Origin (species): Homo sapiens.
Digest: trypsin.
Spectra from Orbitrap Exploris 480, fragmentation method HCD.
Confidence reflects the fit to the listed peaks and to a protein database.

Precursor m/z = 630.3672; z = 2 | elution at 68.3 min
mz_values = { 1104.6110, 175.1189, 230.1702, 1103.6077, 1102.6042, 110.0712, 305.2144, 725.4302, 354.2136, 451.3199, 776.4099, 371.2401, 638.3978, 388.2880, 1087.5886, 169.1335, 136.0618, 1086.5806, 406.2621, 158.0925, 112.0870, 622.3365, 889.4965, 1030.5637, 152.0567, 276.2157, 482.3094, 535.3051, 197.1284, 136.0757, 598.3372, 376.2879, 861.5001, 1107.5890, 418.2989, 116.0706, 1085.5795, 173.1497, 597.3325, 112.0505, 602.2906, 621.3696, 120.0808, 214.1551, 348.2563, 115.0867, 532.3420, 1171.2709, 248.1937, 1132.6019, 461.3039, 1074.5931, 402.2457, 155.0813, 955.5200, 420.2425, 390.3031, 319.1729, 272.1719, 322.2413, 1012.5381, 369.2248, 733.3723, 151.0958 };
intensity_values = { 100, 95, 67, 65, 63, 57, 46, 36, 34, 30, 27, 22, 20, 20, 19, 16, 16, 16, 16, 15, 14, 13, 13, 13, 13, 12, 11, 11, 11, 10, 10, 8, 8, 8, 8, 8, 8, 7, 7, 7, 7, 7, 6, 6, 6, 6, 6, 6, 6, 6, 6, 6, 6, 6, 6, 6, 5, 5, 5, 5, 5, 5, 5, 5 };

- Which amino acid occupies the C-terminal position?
  Arginine, symbol R.

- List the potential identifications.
  [+304.2071]-TESPGIPVR (confident)

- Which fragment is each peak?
  112.09: imm R-NH3
158.09: y1-NH3
175.12: y1
305.21: cleaved tag
354.21: y3-NH3
371.24: y3
406.26: b1
535.31: b2
622.34: b3
638.40: y6
725.43: y7
776.41: b5
861.50: a6
889.50: b6

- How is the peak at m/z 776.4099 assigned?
  What appears at m/z 776.4099 is b5, namely the first 5 residues (TESPG), charge 1+.

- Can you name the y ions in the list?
  y1, y3, y6 and y7.